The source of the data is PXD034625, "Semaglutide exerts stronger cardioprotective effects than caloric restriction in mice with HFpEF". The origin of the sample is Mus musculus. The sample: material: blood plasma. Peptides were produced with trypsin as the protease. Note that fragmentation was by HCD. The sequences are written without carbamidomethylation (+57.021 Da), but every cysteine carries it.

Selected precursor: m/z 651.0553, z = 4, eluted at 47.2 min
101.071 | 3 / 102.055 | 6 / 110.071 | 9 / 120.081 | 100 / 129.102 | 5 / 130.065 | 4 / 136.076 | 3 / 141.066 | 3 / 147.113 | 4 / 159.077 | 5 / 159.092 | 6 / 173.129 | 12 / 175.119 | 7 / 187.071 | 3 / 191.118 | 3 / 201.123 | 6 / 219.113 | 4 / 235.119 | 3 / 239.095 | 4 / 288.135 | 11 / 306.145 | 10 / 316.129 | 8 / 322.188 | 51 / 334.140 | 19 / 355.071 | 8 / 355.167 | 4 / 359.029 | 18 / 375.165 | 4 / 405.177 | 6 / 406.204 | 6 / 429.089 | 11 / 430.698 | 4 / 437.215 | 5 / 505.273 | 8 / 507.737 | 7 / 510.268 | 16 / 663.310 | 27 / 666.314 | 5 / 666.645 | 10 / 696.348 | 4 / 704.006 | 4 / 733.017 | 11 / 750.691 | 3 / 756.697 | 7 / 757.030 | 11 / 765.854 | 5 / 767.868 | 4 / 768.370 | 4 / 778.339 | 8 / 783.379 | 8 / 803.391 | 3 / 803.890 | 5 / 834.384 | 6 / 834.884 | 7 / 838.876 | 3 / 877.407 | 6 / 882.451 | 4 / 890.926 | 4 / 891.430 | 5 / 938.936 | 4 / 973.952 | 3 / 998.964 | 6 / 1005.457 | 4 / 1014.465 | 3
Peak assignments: y1 = 175.119 | y2 = 322.188 | y3 = 437.215 | y3²⁺ = 219.113 | y5 = 663.310 | y6 = 778.339 | y7 = 877.407 | y8 = 1014.465 | y8²⁺ = 507.737 | b2 = 159.077 | b3 = 306.145 | y7-NH3²⁺ = 430.698 | b2-H2O = 141.066 | b3-H2O = 288.135 | internal SL-CO = 173.129 | internal SL = 201.123 | imm. E = 102.055 | imm. H = 110.071 | imm. F = 120.081
Best hit: GTFASLSELHCDRLHVDPEN(deam)FR
Match confidence: very likely
Calculated mass: 2600.2078 Da; Error: -6.0 ppm; Intensity explained: 50%; Cleavages seen: 9 of 21; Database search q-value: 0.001; Source protein: Beta-globin (Hbbt1, A8DUP5); Location: 84-105; Neutral mass: 2600.192 Da; Order not fixed by the main ion series: G1-T2, A4-L14, P18-E19